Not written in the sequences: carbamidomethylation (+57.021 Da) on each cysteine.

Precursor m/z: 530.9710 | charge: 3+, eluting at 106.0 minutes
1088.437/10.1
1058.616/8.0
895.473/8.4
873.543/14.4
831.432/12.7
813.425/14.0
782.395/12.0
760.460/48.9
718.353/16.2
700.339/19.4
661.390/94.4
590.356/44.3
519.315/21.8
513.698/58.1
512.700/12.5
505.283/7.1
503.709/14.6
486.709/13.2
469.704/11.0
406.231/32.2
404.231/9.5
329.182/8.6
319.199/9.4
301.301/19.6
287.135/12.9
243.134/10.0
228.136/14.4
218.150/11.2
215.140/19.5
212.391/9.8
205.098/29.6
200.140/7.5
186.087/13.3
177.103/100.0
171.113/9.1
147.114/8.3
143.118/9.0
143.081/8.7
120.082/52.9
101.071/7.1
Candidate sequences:
#1 GFGGLTGQIVAALSTAK, secure, 99%
Mods: none; Formula: C71H119N19O22; Monoisotopic mass: 1589.8777 Da; Matched intensity: 77%; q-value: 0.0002; From protein: Proteoglycan 4 (PRG4, Q92954); Protein positions: 1235-1251; Taxon: Homo sapiens
Marked peaks: 147.114 -> y1+; 218.150 -> y2+; 319.199 -> y3+; 406.231 -> y4+; 519.315 -> y5+; 590.356 -> y6+; 661.390 -> y7+; 760.460 -> y8+; 873.543 -> y9+; 1058.616 -> y11+; 205.098 -> b2+; 718.353 -> b8+; 831.432 -> b9+; 200.140 -> y2-H2O+; 700.339 -> b8-H2O+; 813.425 -> b9-H2O+; 177.103 -> a2+; 143.081 -> internal AA; 143.118 -> internal GL-CO; 171.113 -> internal GL; 186.087 -> internal GQ; 215.140 -> internal LT; 228.136 -> internal GGL; 287.135 -> internal TGQ; 329.182 -> internal GGLT; 101.071 -> Imm-Q; 120.082 -> Imm-F

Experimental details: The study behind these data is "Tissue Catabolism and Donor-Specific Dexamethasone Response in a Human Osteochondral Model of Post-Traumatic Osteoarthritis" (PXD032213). The sample is from Homo sapiens. Enzymatic digestion was performed using trypsin. Recorded with HCD fragmentation (instrument: Q Exactive HF-X).